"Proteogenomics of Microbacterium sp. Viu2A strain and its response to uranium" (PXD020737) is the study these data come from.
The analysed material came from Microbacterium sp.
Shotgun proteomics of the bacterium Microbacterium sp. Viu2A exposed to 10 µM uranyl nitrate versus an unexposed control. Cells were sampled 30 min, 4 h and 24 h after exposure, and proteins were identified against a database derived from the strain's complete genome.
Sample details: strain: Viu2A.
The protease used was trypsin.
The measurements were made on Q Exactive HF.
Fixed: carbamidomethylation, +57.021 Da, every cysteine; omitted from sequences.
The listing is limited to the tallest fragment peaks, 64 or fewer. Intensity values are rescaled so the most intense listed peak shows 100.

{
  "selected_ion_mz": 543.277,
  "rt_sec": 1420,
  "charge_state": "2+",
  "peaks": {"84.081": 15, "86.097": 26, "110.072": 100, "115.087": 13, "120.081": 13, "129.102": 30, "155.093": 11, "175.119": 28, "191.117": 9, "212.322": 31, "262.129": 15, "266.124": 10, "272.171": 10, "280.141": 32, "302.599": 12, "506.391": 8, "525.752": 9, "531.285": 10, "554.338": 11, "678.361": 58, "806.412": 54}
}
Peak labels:
ion	m/z
y1 +R	175.12
y4 +LNE	531.29
y5 +F	678.36
y6 +Q	806.41
b3 +AAH	280.14
b3-H2O	262.13
a2	115.09
HQ internal	266.12
imm(L/I)	86.10
imm(H)	110.07
imm(F)	120.08
Match: AAHQFLNER
Confidence in the match: secure
Modifications: none
Monoisotopic mass: 1084.5414 Da
Explained intensity: 71%
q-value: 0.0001
From protein: Type I restriction enzyme HsdR N-terminal domain-containing protein (PWF71_01115, A0AAJ5VBS8)
Residues: 219-227
Neutral mass: 1084.539 Da
Residues the ladder does not order: A1-H3, L6-E8